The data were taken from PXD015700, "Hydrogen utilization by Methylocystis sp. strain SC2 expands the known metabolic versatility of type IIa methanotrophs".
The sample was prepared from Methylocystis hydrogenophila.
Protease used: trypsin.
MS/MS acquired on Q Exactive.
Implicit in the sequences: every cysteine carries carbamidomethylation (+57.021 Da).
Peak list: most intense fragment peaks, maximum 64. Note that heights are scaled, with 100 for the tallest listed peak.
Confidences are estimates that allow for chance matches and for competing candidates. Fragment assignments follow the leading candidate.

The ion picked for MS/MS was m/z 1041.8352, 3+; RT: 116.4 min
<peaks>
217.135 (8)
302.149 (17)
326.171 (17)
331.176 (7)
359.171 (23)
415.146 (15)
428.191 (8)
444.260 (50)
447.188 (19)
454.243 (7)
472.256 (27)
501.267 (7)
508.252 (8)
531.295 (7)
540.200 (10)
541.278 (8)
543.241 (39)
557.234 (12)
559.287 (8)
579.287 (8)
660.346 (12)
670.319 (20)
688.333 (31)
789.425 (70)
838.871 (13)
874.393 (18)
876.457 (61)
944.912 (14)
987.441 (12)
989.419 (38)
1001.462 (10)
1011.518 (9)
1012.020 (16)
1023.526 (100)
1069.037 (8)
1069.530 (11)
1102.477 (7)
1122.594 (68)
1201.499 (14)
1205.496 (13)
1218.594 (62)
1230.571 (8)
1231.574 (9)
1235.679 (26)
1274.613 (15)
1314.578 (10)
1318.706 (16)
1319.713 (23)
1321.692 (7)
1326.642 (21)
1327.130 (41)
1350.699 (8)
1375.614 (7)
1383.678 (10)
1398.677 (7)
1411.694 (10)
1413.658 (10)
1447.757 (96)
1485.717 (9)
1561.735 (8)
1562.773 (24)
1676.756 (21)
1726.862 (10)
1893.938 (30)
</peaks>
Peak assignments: 508.252: y4 | 579.287: y5 +A | 789.425: y7 +PL | 876.457: y8 +S | 1023.526: y9 +F | 1122.594: y10 +V | 1235.679: y11 +I | 1350.699: y12 +D | 1447.757: y13 +P | 1562.773: y14 +D | 1893.938: y17 +PAY | 1011.518: y18(2+) +K | 1069.037: y19(2+) +D | 1218.594: y22(2+) +PSD | 1326.642: y24(2+) +SE | 1411.694: y26(2+) +GL | 302.149: b3 +GPF | 359.171: b4 +G | 472.256: b5 +L | 559.287: b6 +S | 688.333: b7 +E | 987.441: b10 +PSD | 1102.477: b11 +D | 1230.571: b12 +K | 1398.677: b14 +PA | 1561.735: b15 +Y | 1676.756: b16 +D | 838.871: b16(2+) | 944.912: b18(2+) +PD | 1001.462: b19(2+) +I | 1274.613: y23-17(2+) | 454.243: b5-18 | 541.278: b6-18 | 670.319: b7-18 | 331.176: a4 | 444.260: a5 | 531.295: a6 | 326.171: int(PDI) | 415.146: int(PSDD) | 447.188: int(PAYD) | 543.241: int(PSDDK) | 1012.020: y18(2+)+i | 1069.530: y19(2+)+i | 1231.574: b12+i
Proposed sequence: GPFGLSEPSDDKPAYDPDIVFSPLAAFDR (98%)
Modified residues: none
Chemical formula: C143H207N33O46
Monoisotopic mass: 3122.4873 Da
Error: -1.1 ppm
Intensity explained: 79%
Cleavages seen: 19 of 28
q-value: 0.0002
Source protein: 5-formyltetrahydrofolate cyclo-ligase (F7D13_02100, A0ABX6EE26)
Location: 106-134
Neutral mass: 3122.484 Da
Stretches of unproven order: G1-F3, P8-D10, P13-A14, P23-L24, A26-R29